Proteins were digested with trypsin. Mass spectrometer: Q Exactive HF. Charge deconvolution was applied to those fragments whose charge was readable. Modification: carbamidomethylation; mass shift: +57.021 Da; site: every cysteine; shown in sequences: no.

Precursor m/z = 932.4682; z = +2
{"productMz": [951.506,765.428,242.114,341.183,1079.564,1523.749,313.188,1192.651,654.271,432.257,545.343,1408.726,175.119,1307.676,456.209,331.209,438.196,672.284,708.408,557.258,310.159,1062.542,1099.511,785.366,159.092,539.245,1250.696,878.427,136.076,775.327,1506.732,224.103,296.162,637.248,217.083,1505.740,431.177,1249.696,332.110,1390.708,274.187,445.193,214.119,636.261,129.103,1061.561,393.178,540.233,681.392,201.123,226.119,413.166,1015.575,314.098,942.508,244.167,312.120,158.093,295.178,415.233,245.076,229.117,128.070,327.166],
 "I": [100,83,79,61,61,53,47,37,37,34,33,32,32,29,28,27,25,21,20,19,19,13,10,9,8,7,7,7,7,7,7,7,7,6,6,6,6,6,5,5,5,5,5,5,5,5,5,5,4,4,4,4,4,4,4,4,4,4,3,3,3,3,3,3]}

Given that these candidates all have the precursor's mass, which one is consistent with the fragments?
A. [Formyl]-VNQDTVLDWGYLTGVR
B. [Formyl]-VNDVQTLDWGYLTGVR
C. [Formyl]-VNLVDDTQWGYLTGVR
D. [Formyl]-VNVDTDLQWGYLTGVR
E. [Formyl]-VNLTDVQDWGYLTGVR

D fits best.

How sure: 90%
Matched peaks: 128.070 is b1, 136.076 is imm(Y), 158.093 is y1-NH3, 159.092 is imm(W), 175.119 is y1, 201.123 is internal-DL-CO, 214.119 is a2, 217.083 is internal-DT, 224.103 is b2-H2O, 229.117 is internal-DL, 242.114 is b2, 274.187 is y2, 313.188 is a3, 314.098 is internal-DTD-H2O, 331.209 is y3, 332.110 is internal-DTD, 341.183 is b3, 415.233 is y4-NH3, 431.177 is internal-VDTD, 432.257 is y4, 438.196 is b4-H2O, 445.193 is internal-DTDL, 456.209 is b4, 539.245 is b5-H2O, 540.233 is b5-NH3, 545.343 is y5, 557.258 is b5, 654.271 is b6-H2O, 672.284 is b6, 708.408 is y6, 765.428 is y7, 785.366 is b7, 951.506 is y8, 1061.561 is y9-H2O, 1062.542 is y9-NH3, 1079.564 is y9, 1099.511 is b9, 1192.651 is y10, 1307.676 is y11, 1390.708 is y12-H2O, 1408.726 is y12, 1505.740 is y13-H2O, 1506.732 is y13-NH3, 1523.749 is y13